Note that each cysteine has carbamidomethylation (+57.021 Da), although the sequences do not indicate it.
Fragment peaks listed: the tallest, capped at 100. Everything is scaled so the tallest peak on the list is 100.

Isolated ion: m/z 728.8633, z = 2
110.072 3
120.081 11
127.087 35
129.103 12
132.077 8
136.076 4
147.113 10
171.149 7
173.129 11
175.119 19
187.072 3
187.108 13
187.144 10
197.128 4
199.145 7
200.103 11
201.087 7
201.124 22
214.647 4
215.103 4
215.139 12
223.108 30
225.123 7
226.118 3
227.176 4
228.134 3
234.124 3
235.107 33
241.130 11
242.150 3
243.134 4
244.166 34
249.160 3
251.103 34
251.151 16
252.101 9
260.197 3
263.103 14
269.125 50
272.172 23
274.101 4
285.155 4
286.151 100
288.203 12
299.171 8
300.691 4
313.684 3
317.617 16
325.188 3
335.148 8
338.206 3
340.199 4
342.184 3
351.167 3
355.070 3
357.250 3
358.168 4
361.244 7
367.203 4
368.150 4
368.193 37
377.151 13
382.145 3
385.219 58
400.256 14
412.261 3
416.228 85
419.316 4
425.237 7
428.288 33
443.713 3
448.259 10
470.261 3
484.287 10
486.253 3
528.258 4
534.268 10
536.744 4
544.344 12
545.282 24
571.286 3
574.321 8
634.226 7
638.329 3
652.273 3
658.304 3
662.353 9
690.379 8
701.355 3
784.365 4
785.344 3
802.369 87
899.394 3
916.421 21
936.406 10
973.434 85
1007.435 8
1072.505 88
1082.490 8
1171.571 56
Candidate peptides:
- (carb)-NKVVGNPCPICR (prob. 0.98)
PTMs: carbamylation on the N-terminus; Formula: C59H101N21O18S2; Matched intensity: 46%; Bond coverage: 8 of 11; Organism: Homo sapiens; Measured neutral mass: 1455.712 Da; Order not fixed by the main ion series: N1-K2, P7-C8, P9-I10
Peak identities:
| m/z | ion |
|---|---|
| 286.151 | b2 |
| 1072.505 | y9 |
| 802.369 | y6 |
| 973.434 | y8 |
| 385.219 | b3 |
| 1171.571 | y10 |
| 269.125 | b2-NH3 |
| 368.193 | b3-NH3 |
| 545.282 | y4 |
| 916.421 | y7 |
| 175.119 | y1 |
| 484.287 | b4 |
| 335.148 | y2 |
| 171.149 | internal VV-CO |
| 199.145 | internal VV |
| 528.258 | y4-NH3 |
| 638.329 | b6-NH3 |
| 899.394 | y7-NH3 |
| 785.344 | y6-NH3 |

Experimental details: Species: Homo sapiens. The sample: strain: HEK293T; material: cells; method: Q Exactive, data-dependent MS/MS. Digestion was done with trypsin. MS/MS fragmentation: HCD.